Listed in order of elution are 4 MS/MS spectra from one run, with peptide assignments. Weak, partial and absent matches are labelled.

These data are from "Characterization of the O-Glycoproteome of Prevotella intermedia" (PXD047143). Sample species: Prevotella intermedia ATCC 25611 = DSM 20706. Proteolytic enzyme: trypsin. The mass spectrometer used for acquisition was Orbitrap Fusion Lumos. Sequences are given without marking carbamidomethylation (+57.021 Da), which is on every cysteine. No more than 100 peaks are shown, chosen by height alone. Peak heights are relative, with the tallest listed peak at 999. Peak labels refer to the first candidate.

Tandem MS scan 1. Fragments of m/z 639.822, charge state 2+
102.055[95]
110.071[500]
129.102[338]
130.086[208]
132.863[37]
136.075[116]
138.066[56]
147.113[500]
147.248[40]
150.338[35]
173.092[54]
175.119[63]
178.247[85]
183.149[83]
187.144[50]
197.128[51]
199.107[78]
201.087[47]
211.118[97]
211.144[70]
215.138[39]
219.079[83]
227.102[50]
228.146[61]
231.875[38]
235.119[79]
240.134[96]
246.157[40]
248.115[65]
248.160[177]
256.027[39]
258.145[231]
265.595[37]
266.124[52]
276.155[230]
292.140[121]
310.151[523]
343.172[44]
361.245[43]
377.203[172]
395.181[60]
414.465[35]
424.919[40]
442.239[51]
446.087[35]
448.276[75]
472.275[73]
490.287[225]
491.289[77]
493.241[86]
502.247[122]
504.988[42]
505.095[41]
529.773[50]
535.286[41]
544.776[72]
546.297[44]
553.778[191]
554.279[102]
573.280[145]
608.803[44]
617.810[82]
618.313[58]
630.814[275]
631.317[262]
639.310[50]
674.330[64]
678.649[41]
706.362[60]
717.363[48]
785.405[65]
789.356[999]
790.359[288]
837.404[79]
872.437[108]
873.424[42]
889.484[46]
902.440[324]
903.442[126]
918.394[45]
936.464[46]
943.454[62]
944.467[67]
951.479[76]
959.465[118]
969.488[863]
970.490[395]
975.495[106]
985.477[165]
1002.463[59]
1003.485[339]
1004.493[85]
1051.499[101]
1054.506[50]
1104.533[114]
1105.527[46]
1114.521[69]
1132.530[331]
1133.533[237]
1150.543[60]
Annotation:
969.488 → y9
310.151 → b3
110.071 → immonium H
147.113 → y1
970.490 → y9 isotope
129.102 → y1-H2O
1132.530 → b11
630.814 → prec-H2O++
631.317 → prec-H2O++ isotope
1133.533 → b11 isotope
130.086 → y1-NH3
553.778 → y10++
248.160 → y2
292.140 → b3-H2O
136.075 → immonium Y
1104.533 → a11
872.437 → y8
554.279 → y10++ isotope
951.479 → y9-H2O
448.276 → y4
544.776 → y10-H2O++
1114.521 → b11-H2O
785.405 → y7
173.092 → b2
1105.527 → a11 isotope
918.394 → b9
361.245 → y3
Interpretation: TAHPSSSYSLTK (0.99)
Share of listed intensity explained: 46%
Bond coverage: 8 of 11

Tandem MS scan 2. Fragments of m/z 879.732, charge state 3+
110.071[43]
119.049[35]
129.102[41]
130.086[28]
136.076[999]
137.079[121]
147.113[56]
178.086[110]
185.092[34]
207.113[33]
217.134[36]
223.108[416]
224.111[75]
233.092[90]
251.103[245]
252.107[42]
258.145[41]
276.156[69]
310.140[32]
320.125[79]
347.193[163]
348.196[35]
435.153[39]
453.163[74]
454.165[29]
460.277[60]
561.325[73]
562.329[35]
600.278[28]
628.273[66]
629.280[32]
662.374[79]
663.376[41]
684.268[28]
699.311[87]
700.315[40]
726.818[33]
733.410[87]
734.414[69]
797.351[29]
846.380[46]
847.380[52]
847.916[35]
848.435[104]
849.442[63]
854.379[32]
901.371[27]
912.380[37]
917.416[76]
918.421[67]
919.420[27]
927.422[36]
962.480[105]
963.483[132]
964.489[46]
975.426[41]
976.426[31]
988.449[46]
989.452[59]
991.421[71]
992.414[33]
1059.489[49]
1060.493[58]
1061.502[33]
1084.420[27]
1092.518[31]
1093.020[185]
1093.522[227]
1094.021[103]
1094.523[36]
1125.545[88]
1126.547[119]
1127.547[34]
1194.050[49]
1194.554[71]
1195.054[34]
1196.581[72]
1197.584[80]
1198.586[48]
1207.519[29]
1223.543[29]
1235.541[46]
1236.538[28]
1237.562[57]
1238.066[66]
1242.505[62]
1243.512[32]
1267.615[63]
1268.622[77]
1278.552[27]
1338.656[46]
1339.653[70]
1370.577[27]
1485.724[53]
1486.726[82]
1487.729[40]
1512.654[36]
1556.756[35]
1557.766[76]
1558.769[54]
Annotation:
136.076 → immonium Y
137.079 → immonium Y isotope
1242.505 → y11
147.113 → y1
129.102 → y1-H2O
912.380 → y7
1243.512 → y11 isotope
854.379 → b15-NH3++
797.351 → y6
130.086 → y1-NH3
684.268 → y5
1084.420 → y9
Interpretation: IDRVKEMDPFYGTGDDICDDFK with an M+1 precursor (0.60); alternatively anything else (0.40)

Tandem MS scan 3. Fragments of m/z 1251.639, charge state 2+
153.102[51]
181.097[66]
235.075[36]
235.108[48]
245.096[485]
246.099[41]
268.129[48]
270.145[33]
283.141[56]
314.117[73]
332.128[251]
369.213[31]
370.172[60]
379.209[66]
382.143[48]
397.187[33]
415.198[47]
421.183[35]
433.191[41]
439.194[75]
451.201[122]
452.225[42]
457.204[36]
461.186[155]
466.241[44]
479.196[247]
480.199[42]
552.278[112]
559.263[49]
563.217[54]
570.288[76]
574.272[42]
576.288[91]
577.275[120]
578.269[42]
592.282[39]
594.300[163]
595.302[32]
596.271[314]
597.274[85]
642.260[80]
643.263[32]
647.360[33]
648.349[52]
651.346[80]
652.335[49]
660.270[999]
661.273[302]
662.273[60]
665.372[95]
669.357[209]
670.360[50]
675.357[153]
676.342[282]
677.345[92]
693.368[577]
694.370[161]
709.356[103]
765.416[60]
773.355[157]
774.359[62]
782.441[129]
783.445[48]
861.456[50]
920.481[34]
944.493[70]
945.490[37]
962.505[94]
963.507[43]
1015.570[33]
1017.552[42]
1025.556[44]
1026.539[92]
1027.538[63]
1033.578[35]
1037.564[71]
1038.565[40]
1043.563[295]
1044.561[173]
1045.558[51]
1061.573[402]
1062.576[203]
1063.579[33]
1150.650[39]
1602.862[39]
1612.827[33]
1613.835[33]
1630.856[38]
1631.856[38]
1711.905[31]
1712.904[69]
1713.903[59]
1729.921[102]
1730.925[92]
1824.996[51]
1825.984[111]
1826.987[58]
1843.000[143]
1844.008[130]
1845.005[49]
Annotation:
660.270 → y5
693.368 → b6
245.096 → int. PM[+15.9949]
1061.573 → b10
596.271 → y5-CH4SO
661.273 → y5 isotope
1043.563 → b10-H2O
676.342 → b6-NH3
332.128 → int. PM[+15.9949]S
479.196 → int. PM[+15.9949]SF
1062.576 → b10 isotope
1044.561 → b10-H2O isotope
594.300 → b5
694.370 → b6 isotope
773.355 → y6
675.357 → b6-H2O
1843.000 → b18
1844.008 → b18 isotope
577.275 → b5-NH3
1825.984 → b18-NH3
709.356 → y6-CH4SO
1729.921 → b17
665.372 → a6
962.505 → b9
677.345 → b6-NH3 isotope
1730.925 → b17 isotope
576.288 → b5-H2O
597.274 → y5-CH4SO isotope
642.260 → y5-H2O
570.288 → int. PANSSI
314.117 → int. PM[+15.9949]S-H2O
944.493 → b9-H2O
1712.904 → b17-NH3
379.209 → b3
774.359 → y6 isotope
662.273 → y5 2nd isotope
370.172 → int. PANS
1713.903 → b17-NH3 isotope
1826.987 → b18-NH3 isotope
283.141 → int. PAN
563.217 → y4
1824.996 → b18-H2O
1045.558 → b10-H2O 2nd isotope
861.456 → b8
1845.005 → b18 2nd isotope
235.108 → int. SF
382.143 → int. M[+15.9949]SF
466.241 → b4
963.507 → b9 isotope
452.225 → int. HSQV
480.199 → int. PM[+15.9949]SF isotope
246.099 → int. PM[+15.9949] isotope
1602.862 → a16
1630.856 → b16
1631.856 → b16 isotope
945.490 → b9-H2O isotope
235.075 → int. M[+15.9949]S
457.204 → int. PANSS
1033.578 → a10
270.145 → int. PAT
1063.579 → b10 2nd isotope
595.302 → b5 isotope
643.263 → y5-H2O isotope
369.213 → int. VPAT
1711.905 → b17-H2O
Interpretation: QLHSQVPATVPANSSIVLPM[+15.9949]SFY (0.99)
Share of listed intensity explained: 79%
Bond coverage: 11 of 22

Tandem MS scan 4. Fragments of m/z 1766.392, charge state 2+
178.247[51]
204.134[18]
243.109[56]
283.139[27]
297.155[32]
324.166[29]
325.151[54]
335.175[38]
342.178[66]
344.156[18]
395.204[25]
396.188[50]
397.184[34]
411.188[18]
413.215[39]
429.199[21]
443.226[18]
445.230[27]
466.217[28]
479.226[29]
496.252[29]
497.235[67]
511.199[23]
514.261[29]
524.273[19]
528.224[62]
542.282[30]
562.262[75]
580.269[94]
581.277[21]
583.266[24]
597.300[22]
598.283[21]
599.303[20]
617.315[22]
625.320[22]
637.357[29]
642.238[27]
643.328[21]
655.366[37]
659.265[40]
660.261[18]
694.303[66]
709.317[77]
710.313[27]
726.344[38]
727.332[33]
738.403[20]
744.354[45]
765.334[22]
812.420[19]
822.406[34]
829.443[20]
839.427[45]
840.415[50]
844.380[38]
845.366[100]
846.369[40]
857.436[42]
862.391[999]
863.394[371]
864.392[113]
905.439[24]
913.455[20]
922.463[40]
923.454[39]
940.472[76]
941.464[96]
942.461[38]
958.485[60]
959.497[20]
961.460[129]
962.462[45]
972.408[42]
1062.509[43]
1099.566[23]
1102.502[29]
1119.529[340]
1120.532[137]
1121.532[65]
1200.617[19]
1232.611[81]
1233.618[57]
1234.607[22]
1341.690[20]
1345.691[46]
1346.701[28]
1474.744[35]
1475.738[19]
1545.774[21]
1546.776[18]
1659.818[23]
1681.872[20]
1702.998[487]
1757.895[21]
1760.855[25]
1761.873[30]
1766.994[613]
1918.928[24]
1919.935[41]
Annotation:
862.391 → y8
863.394 → y8 isotope
1119.529 → y11
1120.532 → y11 isotope
961.460 → y9
864.392 → y8 2nd isotope
845.366 → y8-NH3
941.464 → b9-NH3
1232.611 → y12
940.472 → b9-H2O
497.235 → b5-NH3
694.303 → y6
342.178 → b3
1121.532 → y11 2nd isotope
528.224 → int. PANNM
958.485 → b9
1233.618 → y12 isotope
243.109 → b2
325.151 → b3-NH3
396.188 → b4-NH3
840.415 → b8-NH3
1345.691 → y13
839.427 → b8-H2O
744.354 → b7
962.462 → y9 isotope
1062.509 → y10
857.436 → b8
1919.935 → y19 isotope
659.265 → int. PANNMM
846.369 → y8-NH3 isotope
413.215 → b4
942.461 → b9-NH3 isotope
335.175 → y3
726.344 → b7-H2O
655.366 → int. PTETLL
1474.744 → y14
397.184 → int. PANN
727.332 → b7-NH3
542.282 → int. PTETL
1761.873 → y17 isotope
514.261 → b5
1102.502 → y11-NH3
324.166 → b3-H2O
496.252 → b5-H2O
466.217 → y4
1346.701 → y13 isotope
283.139 → int. PAN
445.230 → int. TTEL
1760.855 → y17
395.204 → b4-H2O
1918.928 → y19
1659.818 → y16
597.300 → b6-H2O
765.334 → y7
598.283 → b6-NH3
1545.774 → y15
429.199 → int. TPTE
829.443 → a8
1681.872 → b16-H2O
959.497 → b9 isotope
1475.738 → y14 isotope
204.134 → y2
1546.776 → y15 isotope
Interpretation: QNVATTELTPTETLLSATNAELIGTVPANNMMGK with an M+1 precursor (0.99)
Share of listed intensity explained: 67%
Bond coverage: 23 of 33